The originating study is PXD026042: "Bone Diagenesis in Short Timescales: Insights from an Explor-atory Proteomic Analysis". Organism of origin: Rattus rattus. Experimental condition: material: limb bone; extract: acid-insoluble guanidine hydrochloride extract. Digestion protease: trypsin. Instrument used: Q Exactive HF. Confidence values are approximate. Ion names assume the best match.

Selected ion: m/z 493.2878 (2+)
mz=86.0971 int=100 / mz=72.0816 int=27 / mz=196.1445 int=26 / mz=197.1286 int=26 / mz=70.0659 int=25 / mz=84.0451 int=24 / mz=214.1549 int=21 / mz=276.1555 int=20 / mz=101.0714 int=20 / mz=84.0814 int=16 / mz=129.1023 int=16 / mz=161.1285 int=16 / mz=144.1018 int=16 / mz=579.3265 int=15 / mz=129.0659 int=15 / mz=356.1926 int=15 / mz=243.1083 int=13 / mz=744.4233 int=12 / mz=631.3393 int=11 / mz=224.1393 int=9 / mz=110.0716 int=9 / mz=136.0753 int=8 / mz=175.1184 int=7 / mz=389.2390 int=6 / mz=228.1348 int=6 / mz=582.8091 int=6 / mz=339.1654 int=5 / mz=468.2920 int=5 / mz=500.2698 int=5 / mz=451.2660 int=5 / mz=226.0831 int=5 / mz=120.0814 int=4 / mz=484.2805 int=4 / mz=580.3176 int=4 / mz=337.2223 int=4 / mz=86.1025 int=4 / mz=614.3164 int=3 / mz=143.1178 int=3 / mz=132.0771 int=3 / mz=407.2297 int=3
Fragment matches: no ion series assigned
Proposed sequence: none found